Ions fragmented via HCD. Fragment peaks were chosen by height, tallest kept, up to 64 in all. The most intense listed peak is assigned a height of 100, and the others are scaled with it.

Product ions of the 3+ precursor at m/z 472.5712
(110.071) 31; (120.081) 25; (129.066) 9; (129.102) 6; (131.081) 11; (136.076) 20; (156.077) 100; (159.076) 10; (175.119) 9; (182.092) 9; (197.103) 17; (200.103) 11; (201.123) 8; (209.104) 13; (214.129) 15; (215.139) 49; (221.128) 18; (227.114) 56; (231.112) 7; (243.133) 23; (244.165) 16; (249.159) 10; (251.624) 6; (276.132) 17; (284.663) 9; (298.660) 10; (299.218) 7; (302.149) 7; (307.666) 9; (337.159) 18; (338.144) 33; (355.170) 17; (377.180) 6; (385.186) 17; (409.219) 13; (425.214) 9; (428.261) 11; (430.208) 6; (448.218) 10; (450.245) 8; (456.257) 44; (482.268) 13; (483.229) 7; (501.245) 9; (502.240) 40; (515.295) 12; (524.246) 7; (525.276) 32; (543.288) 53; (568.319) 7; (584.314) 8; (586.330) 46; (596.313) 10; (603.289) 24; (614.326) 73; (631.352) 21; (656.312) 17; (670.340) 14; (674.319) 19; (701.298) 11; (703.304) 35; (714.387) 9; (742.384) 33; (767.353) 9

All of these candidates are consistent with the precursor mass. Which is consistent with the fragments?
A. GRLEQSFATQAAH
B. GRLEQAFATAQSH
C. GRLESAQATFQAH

GRLESAQATFQAH, listed as C. Number of matched b and y ions: 5 for A, 4 for B and 14 for C.

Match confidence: 99%
Matched peaks: 110.071 -> H immonium | 120.081 -> F immonium | 131.081 -> int(SA-CO) | 156.077 -> y1 | 159.076 -> int(SA) | 197.103 -> b2-NH3 | 200.103 -> int(AQ) | 209.104 -> y2-H2O | 214.129 -> b2 | 215.139 -> int(LE-CO) | 227.114 -> y2 | 243.133 -> int(LE) | 251.624 -> y4^2 | 276.132 -> int(FQ) | 298.660 -> b6-H2O^2 | 299.218 -> a3 | 302.149 -> y5^2 | 307.666 -> b6^2 | 337.159 -> y3-H2O | 338.144 -> y3-NH3 | 355.170 -> y3 | 377.180 -> int(TFQ) | 428.261 -> a4 | 448.218 -> int(QATF) | 456.257 -> b4 | 502.240 -> y4 | 515.295 -> a5 | 525.276 -> b5-H2O | 543.288 -> b5 | 586.330 -> a6 | 596.313 -> b6-H2O | 603.289 -> y5 | 614.326 -> b6 | 656.312 -> y6-H2O | 674.319 -> y6 | 714.387 -> a7 | 742.384 -> b7